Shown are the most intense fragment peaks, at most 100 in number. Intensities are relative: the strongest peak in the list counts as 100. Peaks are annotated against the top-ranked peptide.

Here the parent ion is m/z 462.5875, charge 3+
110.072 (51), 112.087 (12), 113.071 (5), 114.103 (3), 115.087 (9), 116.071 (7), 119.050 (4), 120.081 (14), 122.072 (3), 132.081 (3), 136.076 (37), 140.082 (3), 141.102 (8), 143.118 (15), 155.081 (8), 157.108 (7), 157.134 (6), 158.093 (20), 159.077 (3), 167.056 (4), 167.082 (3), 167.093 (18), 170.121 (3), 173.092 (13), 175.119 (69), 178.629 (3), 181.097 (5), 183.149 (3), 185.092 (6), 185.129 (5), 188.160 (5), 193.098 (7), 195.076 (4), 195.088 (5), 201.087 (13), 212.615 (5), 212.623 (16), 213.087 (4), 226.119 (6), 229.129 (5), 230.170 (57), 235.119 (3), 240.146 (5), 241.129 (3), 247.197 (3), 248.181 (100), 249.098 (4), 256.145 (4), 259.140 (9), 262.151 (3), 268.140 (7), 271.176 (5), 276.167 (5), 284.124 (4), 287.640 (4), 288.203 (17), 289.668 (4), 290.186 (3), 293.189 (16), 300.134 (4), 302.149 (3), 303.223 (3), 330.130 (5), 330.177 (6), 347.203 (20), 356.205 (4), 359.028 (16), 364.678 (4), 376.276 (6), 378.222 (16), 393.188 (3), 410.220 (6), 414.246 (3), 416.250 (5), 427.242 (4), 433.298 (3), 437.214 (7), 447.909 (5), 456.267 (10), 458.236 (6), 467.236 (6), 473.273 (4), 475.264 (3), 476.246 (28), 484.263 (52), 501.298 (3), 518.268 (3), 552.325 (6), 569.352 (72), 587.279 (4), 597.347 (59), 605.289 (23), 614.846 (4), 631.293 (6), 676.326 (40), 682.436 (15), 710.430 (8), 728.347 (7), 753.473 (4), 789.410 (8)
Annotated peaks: [(112.087, "imm R-NH3"), (157.108, "y_1-H2O"), (158.093, "y_1-NH3"), (175.119, "y_1"), (259.140, "y_2-NH3"), (268.140, "b_2-NH3"), (276.167, "y_2"), (330.130, "internal AEE"), (330.177, "y_3-NH3"), (347.203, "y_3"), (356.205, "b_3"), (427.242, "b_4"), (456.267, "a_5"), (458.236, "y_4-H2O"), (467.236, "b_5-NH3"), (476.246, "y_4"), (484.263, "b_5"), (569.352, "a_6"), (587.279, "y_5-H2O"), (597.347, "b_6"), (605.289, "y_5"), (676.326, "y_6"), (682.436, "a_7"), (710.430, "b_7"), (789.410, "y_7")]
Matches:
1. RQAAGIIAEEATR, very high, 99%
Mods: none | Monoisotopic mass: 1384.7423 Da | Mass error: -1.2 ppm | Explained intensity: 43% | Cleavages seen: 10 of 12 | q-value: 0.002 | Order not shown by the fragments: R1-A3

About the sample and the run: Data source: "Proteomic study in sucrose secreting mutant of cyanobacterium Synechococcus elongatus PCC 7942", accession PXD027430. In terms of species, the sample is from Synechococcus elongatus PCC 7942 = FACHB-805. Sample conditions: strain: PCC 7942. The sample was digested using trypsin. Acquisition was done on Q Exactive HF.